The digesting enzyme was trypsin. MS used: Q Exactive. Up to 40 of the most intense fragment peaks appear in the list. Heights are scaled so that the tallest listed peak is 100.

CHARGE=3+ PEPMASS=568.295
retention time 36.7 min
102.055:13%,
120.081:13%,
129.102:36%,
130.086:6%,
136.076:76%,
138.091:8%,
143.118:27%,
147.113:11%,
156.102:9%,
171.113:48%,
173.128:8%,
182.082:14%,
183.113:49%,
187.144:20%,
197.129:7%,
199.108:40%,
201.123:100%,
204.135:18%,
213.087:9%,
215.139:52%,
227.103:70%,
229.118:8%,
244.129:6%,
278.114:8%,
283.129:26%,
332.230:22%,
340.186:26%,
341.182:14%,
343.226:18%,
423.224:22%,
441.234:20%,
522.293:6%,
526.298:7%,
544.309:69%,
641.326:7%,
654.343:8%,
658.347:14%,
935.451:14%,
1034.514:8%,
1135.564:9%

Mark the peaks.
147.113 y1, 204.135 y2, 332.230 y3, 544.309 y5, 658.347 y6, 935.451 y8, 1034.514 y9, 1135.564 y10, 229.118 b2, 129.102 y1-H2O, 130.086 y1-NH3, 526.298 y5-H2O, 641.326 y6-NH3, 102.055 a1, 201.123 a2, 187.144 int LT-CO, 197.129 int VP, 199.108 int PE-CO, 213.087 int PD, 215.139 int LT, 227.103 int PE, 244.129 int DK, 278.114 int NY, 340.186 int PEL, 341.182 int PDK, 441.234 int PELT, 654.343 int PELTVN, 136.076 imm Y

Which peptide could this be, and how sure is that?
EVPELTVNYNPDKGK (99%)